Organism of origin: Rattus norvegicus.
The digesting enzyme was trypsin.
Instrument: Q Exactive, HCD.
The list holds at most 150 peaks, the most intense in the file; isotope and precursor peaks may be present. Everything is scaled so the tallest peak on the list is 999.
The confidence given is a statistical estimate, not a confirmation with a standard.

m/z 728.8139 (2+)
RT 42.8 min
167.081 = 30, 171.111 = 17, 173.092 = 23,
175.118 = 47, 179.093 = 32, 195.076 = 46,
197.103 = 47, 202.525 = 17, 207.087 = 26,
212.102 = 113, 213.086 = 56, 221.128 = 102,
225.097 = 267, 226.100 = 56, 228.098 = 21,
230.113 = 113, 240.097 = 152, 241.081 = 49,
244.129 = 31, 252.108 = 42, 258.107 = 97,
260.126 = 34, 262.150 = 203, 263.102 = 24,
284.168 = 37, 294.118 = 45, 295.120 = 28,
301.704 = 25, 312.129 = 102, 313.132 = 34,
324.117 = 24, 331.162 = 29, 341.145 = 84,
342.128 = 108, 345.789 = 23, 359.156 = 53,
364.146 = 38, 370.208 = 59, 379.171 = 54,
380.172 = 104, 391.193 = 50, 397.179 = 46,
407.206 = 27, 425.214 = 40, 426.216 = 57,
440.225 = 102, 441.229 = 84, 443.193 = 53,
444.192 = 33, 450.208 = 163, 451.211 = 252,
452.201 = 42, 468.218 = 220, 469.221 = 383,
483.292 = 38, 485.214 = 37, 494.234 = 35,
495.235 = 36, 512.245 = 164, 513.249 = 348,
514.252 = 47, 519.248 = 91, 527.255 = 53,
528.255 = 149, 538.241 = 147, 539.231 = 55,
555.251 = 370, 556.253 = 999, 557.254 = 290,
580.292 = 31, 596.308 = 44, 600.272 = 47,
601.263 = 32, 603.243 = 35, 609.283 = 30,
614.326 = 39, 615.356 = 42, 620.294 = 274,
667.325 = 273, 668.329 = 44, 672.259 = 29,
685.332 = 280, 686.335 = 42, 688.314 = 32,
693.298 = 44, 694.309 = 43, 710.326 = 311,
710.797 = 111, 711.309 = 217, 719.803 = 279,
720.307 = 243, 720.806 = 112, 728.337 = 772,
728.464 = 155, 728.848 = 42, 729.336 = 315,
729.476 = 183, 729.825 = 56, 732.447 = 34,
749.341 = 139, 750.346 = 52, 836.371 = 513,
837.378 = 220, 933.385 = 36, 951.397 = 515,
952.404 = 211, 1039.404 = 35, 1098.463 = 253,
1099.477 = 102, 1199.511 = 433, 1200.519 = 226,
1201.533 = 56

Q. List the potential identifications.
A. QETFDSETQESR 99%

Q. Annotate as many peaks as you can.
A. y1 = 175.118, a2 = 230.113, b2-H2O = 240.097, b2-NH3 = 241.081, b2 = 258.107, y2 = 262.150, a3 = 331.162, b3-H2O = 341.145, b3-NH3 = 342.128, b3 = 359.156, internal-TFD = 364.146, y3 = 391.193, y4 = 519.248, b5-H2O = 603.243, y5 = 620.294, precursor-H2O++ = 719.803, precursor-H2O++ isotope = 720.307, precursor-H2O++ 2nd isotope = 720.806, y6 = 749.341, y6 isotope = 750.346, y7 = 836.371, y7 isotope = 837.378, y8-H2O = 933.385, y8 = 951.397, y8 isotope = 952.404, y9 = 1098.463, y10 = 1199.511, y10 isotope = 1200.519, y10 2nd isotope = 1201.533

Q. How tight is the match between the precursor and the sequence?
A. The m/z calculates to 728.8130, so the error is +1.3 ppm.